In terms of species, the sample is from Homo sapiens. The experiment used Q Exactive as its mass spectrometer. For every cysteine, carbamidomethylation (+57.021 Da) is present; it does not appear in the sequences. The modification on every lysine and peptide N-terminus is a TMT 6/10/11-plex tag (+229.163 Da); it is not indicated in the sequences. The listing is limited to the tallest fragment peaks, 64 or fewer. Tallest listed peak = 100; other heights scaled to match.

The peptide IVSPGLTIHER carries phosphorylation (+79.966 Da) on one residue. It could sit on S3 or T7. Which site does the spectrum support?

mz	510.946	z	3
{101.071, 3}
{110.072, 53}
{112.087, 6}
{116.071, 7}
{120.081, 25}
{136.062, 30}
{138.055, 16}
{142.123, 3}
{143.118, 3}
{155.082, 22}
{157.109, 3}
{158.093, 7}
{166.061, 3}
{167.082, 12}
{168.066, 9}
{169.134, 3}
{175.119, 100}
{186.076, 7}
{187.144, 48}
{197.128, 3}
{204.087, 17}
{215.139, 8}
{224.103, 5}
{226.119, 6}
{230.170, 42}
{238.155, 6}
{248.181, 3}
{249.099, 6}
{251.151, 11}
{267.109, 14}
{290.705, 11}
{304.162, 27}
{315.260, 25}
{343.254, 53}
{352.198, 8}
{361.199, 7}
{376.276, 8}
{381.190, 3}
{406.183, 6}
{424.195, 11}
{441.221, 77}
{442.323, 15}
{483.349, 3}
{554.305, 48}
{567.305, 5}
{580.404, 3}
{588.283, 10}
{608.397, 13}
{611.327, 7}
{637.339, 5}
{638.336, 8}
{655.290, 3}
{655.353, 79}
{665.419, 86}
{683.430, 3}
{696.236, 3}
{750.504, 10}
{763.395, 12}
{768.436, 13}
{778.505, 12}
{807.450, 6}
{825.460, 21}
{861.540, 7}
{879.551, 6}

Putting the modification on S3 matches y5 at 655.353, y6 at 768.436 and y7 at 825.460; putting it on T7 does not. The modification is located at S3, i.e. IVS(ph)PGLTIHER.

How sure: 98%
Marked peaks:
* 175.119 = y1
* 665.419 = b5-H3PO4
* 655.353 = y5
* 441.221 = y3
* 110.072 = immonium H
* 343.254 = b1
* 554.305 = y4
* 187.144 = int. LT-CO
* 230.170 = cleaved tag
* 304.162 = y2
* 315.260 = a1
* 155.082 = int. PG
* 825.460 = y7
* 442.323 = b2
* 267.109 = int. HE
* 768.436 = y6
* 608.397 = b4-H3PO4
* 778.505 = b6-H3PO4
* 763.395 = b5
* 424.195 = y3-NH3
* 251.151 = int. IH
* 215.139 = int. LT
* 352.198 = int. TIH
* 158.093 = y1-NH3
* 112.087 = immonium R-NH3
* 879.551 = b7-H3PO4
* 249.099 = int. HE-H2O
* 807.450 = y7-H2O
* 637.339 = y5-H2O
* 157.109 = y1-H2O
* 197.128 = int. LT-H2O